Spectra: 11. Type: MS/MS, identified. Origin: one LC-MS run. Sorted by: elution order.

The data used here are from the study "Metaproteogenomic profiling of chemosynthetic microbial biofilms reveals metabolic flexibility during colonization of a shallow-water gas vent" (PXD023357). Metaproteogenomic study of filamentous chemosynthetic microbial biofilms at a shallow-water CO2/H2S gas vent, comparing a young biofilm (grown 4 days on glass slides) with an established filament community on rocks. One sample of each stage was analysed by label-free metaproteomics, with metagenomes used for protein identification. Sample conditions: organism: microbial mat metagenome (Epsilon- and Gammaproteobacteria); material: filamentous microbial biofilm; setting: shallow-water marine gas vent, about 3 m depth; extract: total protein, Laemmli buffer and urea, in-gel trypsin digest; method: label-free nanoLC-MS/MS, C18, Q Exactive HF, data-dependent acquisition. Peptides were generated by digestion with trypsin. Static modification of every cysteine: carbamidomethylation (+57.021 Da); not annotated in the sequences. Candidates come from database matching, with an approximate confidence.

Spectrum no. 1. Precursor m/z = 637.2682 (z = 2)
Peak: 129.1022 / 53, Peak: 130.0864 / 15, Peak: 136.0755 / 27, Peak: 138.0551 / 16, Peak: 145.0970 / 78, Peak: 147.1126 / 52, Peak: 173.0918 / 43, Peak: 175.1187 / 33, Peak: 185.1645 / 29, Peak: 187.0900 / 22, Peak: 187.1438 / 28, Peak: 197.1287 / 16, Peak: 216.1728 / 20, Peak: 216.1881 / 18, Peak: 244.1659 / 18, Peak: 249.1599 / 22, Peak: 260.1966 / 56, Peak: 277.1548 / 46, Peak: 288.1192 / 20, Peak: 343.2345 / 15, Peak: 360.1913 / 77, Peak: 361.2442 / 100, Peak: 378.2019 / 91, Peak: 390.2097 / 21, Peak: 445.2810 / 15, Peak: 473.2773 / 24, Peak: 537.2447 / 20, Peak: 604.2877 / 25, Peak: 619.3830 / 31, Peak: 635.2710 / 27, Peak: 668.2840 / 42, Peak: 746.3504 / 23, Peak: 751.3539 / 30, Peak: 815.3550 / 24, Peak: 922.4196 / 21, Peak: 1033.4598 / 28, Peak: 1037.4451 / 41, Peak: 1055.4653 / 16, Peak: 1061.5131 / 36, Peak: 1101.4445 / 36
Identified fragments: 175.1187: y1 | 390.2097: y4 | 537.2447: y5 | 668.2840: y6 | 815.3550: y7 | 1101.4445: y10 | 173.0918: b2 | 288.1192: b3 | 604.2877: y6-CH4SO | 751.3539: y7-CH4SO | 922.4196: y9-CH4SO | 1037.4451: y10-CH4SO | 145.0970: a2
Peptide matches:
- TADGNFMM(ox)AGSR - 95%
Calculated mass: 1272.5227 Da
Backbone bonds with an ion: 7 of 11
Neutral mass: 1272.522 Da
Order not fixed by the main ion series: T1-A2, G4-N5, A9-S11

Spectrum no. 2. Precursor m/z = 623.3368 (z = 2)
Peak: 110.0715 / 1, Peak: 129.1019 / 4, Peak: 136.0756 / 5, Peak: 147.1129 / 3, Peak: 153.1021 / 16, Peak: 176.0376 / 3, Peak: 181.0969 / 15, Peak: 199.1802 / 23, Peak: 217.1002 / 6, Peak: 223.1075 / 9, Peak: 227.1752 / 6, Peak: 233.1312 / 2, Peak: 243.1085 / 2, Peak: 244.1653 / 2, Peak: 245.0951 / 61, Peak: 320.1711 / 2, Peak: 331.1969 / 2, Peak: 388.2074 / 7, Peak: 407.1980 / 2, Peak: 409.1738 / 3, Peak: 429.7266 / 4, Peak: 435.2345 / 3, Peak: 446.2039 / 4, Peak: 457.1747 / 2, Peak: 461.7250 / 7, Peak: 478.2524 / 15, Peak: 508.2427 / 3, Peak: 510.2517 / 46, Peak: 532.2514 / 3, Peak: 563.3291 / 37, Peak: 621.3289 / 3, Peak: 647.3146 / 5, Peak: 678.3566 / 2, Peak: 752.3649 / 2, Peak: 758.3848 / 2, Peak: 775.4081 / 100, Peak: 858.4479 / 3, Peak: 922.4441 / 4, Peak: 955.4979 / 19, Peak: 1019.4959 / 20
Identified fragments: 147.1129: y1 | 244.1653: y2 | 563.3291: y4 | 678.3566: y5 | 775.4081: y6 | 388.2074: y6 2+ | 922.4441: y7 | 461.7250: y7 2+ | 1019.4959: y8 | 510.2517: y8 2+ | 227.1752: b2 | 129.1019: y1-H2O | 758.3848: y6-NH3 | 858.4479: y7-CH4SO | 429.7266: y7-CH4SO 2+ | 955.4979: y8-CH4SO | 478.2524: y8-CH4SO 2+ | 199.1802: a2 | 217.1002: internal-PM(ox)-CO | 245.0951: internal-PM(ox) | 320.1711: internal-YR | 457.1747: internal-PM(ox)PD | 532.2514: internal-PDYR | 136.0756: imm Y
Peptide matches:
- IIPM(ox)PDYRPK - 99%
Calculated mass: 1244.6587 Da
Backbone bonds with an ion: 7 of 9
Neutral mass: 1244.659 Da
Order not fixed by the main ion series: Y7-R8

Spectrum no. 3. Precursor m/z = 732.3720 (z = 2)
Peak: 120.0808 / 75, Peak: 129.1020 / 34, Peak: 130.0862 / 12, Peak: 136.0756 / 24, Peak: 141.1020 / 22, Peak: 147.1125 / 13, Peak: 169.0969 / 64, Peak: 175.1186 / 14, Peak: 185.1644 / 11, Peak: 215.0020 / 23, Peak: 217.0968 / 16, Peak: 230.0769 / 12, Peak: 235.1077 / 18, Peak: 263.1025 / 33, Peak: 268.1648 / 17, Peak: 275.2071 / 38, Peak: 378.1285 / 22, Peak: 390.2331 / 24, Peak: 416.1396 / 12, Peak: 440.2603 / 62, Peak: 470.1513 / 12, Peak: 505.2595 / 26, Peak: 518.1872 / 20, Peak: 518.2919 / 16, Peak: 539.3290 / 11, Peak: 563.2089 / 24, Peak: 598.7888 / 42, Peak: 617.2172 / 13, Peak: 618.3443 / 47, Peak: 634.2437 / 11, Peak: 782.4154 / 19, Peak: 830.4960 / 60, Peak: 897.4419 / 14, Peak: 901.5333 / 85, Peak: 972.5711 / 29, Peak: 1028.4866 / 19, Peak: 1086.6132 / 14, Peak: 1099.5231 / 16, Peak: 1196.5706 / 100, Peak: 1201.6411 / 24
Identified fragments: 147.1125: y1 | 275.2071: y2 | 390.2331: y3 | 505.2595: y4 | 618.3443: y5 | 830.4960: y7 | 901.5333: y8 | 972.5711: y9 | 1086.6132: y10 | 1201.6411: y11 | 263.1025: b2 | 378.1285: b3 | 563.2089: b5 | 634.2437: b6 | 129.1020: y1-H2O | 130.0862: y1-NH3 | 617.2172: b6-NH3 | 235.1077: a2 | 230.0769: internal-DN | 416.1396: internal-DDNA | 120.0808: imm F
Peptide matches:
- FDDNAAVIIDDKK - 99%
Calculated mass: 1462.7304 Da
Backbone bonds with an ion: 10 of 12
Neutral mass: 1462.729 Da
Order not fixed by the main ion series: F1-D2, V7-I8

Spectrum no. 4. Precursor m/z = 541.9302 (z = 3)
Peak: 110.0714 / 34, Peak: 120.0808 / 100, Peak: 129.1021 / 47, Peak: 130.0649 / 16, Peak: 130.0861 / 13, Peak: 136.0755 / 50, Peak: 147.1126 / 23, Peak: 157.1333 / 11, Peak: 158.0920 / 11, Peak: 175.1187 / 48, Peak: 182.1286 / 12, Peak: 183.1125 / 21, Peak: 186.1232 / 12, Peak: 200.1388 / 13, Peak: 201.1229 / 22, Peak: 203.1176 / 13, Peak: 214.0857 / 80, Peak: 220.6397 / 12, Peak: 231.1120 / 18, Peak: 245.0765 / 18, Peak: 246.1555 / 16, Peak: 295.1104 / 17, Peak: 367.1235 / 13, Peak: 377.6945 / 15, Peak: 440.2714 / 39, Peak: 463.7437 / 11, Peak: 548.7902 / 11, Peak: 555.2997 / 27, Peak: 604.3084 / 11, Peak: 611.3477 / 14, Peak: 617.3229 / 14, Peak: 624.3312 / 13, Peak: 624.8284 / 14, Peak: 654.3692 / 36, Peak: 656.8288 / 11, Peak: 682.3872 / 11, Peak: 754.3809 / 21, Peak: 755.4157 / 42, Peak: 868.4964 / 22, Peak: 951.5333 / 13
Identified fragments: 175.1187: y1 | 440.2714: y3 | 220.6397: y3 2+ | 555.2997: y4 | 654.3692: y5 | 755.4157: y6 | 868.4964: y7 | 295.1104: b2 | 158.0920: y1-NH3 | 951.5333: y8-CH4SO | 656.8288: y10-NH3 2+ | 231.1120: b2-CH4SO | 183.1125: internal-TV-H2O | 201.1229: internal-TV | 110.0714: imm H | 120.0808: imm F
Peptide matches:
- FM(ox)QWM(ox)LTVDHKR - 99%
Calculated mass: 1622.7698 Da
Backbone bonds with an ion: 7 of 11
Neutral mass: 1622.769 Da
Order not fixed by the main ion series: F1-M2, Q3-M5, H10-K11

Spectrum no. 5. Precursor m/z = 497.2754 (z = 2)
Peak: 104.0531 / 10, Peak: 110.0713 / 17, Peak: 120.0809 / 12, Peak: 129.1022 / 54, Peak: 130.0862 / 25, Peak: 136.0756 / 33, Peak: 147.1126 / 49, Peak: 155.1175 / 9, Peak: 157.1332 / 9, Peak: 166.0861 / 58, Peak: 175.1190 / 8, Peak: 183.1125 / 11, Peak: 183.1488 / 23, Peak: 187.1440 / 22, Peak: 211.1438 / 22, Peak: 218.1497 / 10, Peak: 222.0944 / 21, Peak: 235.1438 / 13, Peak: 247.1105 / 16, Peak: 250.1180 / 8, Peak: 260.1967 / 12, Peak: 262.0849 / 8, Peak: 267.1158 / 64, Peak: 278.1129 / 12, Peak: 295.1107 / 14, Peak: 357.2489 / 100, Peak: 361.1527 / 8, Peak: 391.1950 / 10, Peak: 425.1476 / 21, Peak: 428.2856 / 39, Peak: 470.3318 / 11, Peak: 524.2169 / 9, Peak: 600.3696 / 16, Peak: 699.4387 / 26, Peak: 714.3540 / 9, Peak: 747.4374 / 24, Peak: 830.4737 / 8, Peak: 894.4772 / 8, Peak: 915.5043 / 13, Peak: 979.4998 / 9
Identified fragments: 147.1126: y1 | 260.1967: y2 | 357.2489: y3 | 470.3318: y4 | 747.4374: y6 | 894.4772: y7 | 247.1105: b2 | 361.1527: b3 | 524.2169: b4 | 129.1022: y1-H2O | 130.0862: y1-NH3 | 830.4737: y7-CH4SO | 183.1125: b2-CH4SO | 391.1950: internal-NYI | 425.1476: internal-M(ox)NY | 104.0531: imm M | 136.0756: imm Y
Peptide matches:
- VM(ox)NYIPIK - 99%
Calculated mass: 992.5365 Da
Backbone bonds with an ion: 7 of 7
Neutral mass: 992.536 Da
Order not fixed by the main ion series: none

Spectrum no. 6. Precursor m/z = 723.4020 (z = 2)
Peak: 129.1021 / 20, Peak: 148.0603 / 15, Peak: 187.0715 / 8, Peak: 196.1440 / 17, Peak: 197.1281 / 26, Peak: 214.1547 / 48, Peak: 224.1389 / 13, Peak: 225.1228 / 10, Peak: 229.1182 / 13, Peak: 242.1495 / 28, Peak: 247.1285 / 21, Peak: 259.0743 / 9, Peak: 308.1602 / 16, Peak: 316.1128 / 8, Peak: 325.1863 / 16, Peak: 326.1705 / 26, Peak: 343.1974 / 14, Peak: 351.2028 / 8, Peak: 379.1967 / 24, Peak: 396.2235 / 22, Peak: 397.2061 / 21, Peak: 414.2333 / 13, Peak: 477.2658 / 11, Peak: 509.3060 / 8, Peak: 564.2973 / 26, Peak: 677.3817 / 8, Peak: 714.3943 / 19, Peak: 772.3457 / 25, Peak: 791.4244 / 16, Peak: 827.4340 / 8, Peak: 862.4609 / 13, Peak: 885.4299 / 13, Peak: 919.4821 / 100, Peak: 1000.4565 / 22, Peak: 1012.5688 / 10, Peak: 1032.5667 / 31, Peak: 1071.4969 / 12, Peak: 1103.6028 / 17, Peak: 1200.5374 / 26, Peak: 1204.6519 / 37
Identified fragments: 477.2658: y5 | 564.2973: y6 | 677.3817: y7 | 791.4244: y8 | 862.4609: y9 | 919.4821: y10 | 1032.5667: y11 | 1103.6028: y12 | 1204.6519: y13 | 242.1495: b2 | 343.1974: b3 | 414.2333: b4 | 129.1021: y1-H2O | 224.1389: b2-H2O | 225.1228: b2-NH3 | 325.1863: b3-H2O | 326.1705: b3-NH3 | 397.2061: b4-NH3 | 509.3060: b5-H2O | 214.1547: a2 | 714.3943: parent-H2O 2+
Peptide matches:
- QLTAIGANISGTTAK - 99%
Calculated mass: 1444.7886 Da
Backbone bonds with an ion: 9 of 14
Neutral mass: 1444.789 Da
Order not fixed by the main ion series: Q1-L2, G11-K15

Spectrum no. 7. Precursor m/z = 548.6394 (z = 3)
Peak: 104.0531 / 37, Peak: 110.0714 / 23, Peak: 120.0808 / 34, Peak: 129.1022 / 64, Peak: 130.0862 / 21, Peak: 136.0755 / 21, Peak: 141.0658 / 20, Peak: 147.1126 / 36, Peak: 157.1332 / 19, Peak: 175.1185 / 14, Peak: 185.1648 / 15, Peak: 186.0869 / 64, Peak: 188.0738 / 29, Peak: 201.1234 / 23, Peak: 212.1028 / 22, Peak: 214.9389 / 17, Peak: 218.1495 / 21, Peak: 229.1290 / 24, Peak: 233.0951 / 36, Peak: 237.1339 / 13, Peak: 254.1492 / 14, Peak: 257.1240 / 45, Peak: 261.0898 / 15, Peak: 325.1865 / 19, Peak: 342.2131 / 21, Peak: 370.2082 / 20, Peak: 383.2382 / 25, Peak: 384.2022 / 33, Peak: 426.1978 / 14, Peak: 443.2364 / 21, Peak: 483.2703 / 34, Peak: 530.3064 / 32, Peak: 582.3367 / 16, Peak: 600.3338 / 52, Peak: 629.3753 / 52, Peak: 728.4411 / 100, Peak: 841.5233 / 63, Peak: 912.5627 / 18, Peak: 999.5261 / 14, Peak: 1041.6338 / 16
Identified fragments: 147.1126: y1 | 218.1495: y2 | 600.3338: y6 | 1041.6338: y10 | 261.0898: b2 | 129.1022: y1-H2O | 130.0862: y1-NH3 | 201.1234: y2-NH3 | 233.0951: a2 | 104.0531: imm M
Peptide matches:
- MEQTLSIIKPDAVAK - 99%
Calculated mass: 1642.8964 Da
Backbone bonds with an ion: 5 of 14
Neutral mass: 1642.896 Da
Order not fixed by the main ion series: M1-E2, Q3-L5, S6-K9, P10-V13

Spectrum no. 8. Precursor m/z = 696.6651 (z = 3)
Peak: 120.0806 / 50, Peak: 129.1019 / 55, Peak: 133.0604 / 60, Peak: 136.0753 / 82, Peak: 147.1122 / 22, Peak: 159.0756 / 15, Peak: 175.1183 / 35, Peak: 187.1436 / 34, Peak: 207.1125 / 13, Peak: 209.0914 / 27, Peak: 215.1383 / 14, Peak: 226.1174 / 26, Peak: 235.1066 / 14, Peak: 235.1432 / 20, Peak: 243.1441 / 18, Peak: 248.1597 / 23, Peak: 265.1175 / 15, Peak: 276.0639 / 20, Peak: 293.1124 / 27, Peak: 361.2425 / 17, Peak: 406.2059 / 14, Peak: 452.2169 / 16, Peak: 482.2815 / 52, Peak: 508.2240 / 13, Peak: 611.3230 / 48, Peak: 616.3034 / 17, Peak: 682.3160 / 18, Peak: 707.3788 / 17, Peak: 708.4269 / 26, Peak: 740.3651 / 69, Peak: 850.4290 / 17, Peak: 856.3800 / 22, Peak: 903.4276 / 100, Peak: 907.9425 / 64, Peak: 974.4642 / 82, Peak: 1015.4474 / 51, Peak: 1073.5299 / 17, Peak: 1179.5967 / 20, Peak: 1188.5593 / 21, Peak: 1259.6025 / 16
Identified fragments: 175.1183: y1 | 482.2815: y4 | 611.3230: y5 | 740.3651: y6 | 903.4276: y7 | 452.2169: y7 2+ | 974.4642: y8 | 1073.5299: y9 | 1188.5593: y10 | 1259.6025: y11 | 243.1441: b2 | 406.2059: b3 | 682.3160: b5 | 1015.4474: b8 | 508.2240: b8 2+ | 226.1174: b2-NH3 | 207.1125: internal-AY-CO | 235.1066: internal-AY | 265.1175: internal-YE-CO | 293.1124: internal-YE | 120.0806: imm F | 136.0753: imm Y
Peptide matches:
- NKYEFFADVAYEEGLHR - 99%
Calculated mass: 2086.9749 Da
Backbone bonds with an ion: 12 of 16
Neutral mass: 2086.973 Da
Order not fixed by the main ion series: N1-K2, E4-F5, G14-H16

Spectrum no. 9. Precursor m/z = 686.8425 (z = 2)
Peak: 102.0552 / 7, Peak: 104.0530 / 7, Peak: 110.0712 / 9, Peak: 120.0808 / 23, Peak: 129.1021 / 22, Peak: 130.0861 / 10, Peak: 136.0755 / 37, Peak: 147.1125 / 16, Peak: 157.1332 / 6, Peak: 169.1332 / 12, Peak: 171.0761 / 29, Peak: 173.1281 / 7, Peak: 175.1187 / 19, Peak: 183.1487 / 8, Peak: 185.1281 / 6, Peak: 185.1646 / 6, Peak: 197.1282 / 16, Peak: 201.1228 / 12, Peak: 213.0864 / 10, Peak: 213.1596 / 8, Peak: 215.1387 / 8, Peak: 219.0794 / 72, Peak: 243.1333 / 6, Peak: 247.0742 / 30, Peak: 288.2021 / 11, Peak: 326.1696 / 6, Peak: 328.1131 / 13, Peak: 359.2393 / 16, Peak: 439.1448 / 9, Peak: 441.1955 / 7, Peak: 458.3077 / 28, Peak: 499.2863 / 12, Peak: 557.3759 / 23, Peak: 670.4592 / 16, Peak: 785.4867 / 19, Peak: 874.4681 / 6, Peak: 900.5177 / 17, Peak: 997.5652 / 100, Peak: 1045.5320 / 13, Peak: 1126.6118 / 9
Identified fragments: 175.1187: y1 | 288.2021: y2 | 359.2393: y3 | 458.3077: y4 | 557.3759: y5 | 670.4592: y6 | 785.4867: y7 | 900.5177: y8 | 997.5652: y9 | 499.2863: y9 2+ | 1126.6118: y10 | 247.0742: b2 | 219.0794: a2 | 157.1332: internal-AL-CO | 185.1281: internal-AL | 185.1646: internal-LV-CO | 213.0864: internal-PD | 213.1596: internal-LV | 328.1131: internal-PDD | 441.1955: internal-PDDL | 102.0552: imm E | 104.0530: imm M
Peptide matches:
- DMEPDDLVVALR - 99%
Calculated mass: 1371.6704 Da
Backbone bonds with an ion: 10 of 11
Neutral mass: 1371.670 Da
Order not fixed by the main ion series: D1-M2

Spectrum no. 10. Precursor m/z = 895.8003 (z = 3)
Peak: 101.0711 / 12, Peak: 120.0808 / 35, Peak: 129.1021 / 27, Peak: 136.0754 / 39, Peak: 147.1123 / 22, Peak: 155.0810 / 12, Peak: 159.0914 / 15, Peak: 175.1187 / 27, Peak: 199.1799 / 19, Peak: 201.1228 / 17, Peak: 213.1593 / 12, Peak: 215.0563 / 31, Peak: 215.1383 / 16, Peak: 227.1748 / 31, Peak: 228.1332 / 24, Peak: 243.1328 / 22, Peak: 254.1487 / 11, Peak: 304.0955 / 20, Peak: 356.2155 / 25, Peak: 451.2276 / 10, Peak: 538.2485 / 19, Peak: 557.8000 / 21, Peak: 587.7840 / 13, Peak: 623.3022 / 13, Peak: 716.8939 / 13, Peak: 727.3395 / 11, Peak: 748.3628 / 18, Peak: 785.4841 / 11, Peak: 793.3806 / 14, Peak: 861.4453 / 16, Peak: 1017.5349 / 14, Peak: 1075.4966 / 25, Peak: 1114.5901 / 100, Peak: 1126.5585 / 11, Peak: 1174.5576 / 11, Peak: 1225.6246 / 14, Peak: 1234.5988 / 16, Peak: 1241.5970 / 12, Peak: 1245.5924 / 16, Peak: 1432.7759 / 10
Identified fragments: 147.1123: y1 | 748.3628: y6 | 861.4453: y7 | 1017.5349: y9 | 1114.5901: y10 | 557.8000: y10 2+ | 227.1748: b2 | 356.2155: b3 | 1075.4966: b9 | 1174.5576: b10 | 1245.5924: b11 | 129.1021: y1-H2O | 1225.6246: y11-NH3 | 199.1799: a2 | 155.0810: internal-PG | 213.1593: internal-VI | 215.1383: internal-LE-CO | 228.1332: internal-VQ | 243.1328: internal-LE | 254.1487: internal-PGV | 101.0711: imm Q
Peptide matches:
- ILEIDTENM(ox)VAVVQPGVINMDLQK - 90%
Calculated mass: 2684.3765 Da
Backbone bonds with an ion: 10 of 23
Neutral mass: 2684.379 Da
Order not fixed by the main ion series: I4-M9, V12-Q14, G16-V17, N19-Q23

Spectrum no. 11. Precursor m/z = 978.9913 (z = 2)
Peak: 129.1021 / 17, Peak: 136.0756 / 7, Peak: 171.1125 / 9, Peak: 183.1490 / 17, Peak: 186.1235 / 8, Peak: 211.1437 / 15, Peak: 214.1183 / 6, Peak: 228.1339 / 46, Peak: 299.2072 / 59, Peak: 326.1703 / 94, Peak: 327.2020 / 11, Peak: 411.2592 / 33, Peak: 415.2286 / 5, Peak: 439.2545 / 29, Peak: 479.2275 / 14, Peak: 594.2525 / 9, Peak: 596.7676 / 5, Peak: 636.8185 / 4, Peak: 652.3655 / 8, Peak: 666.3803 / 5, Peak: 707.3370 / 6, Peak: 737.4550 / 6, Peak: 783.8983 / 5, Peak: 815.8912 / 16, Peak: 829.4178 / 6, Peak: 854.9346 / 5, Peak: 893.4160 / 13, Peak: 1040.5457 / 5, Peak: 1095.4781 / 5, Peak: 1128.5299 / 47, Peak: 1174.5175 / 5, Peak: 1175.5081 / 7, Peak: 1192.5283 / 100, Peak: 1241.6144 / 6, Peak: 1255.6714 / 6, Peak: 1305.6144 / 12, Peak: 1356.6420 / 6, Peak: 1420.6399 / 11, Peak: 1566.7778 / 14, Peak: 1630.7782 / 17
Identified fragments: 479.2275: y4 | 594.2525: y5 | 707.3370: y6 | 893.4160: y7 | 1095.4781: y9 | 1192.5283: y10 | 596.7676: y10 2+ | 1305.6144: y11 | 1420.6399: y12 | 1630.7782: y14 | 815.8912: y14 2+ | 171.1125: b2 | 228.1339: b3 | 327.2020: b4 | 652.3655: b7 | 129.1021: y1-H2O | 415.2286: y4-CH4SO | 829.4178: y7-CH4SO | 1128.5299: y10-CH4SO | 1174.5175: y10-H2O | 1175.5081: y10-NH3 | 1241.6144: y11-CH4SO | 1356.6420: y12-CH4SO | 1566.7778: y14-CH4SO | 299.2072: a4 | 183.1490: internal-PL-CO | 211.1437: internal-PL | 214.1183: internal-GGV | 326.1703: internal-PLD | 439.2545: internal-PLDI
Peptide matches:
- IGGVPLDIPSDWLDNM(ox)AK - 99%
Calculated mass: 1955.9663 Da
Backbone bonds with an ion: 11 of 17
Neutral mass: 1955.968 Da
Order not fixed by the main ion series: I1-G2, P5-L6, S10-D11, N15-K18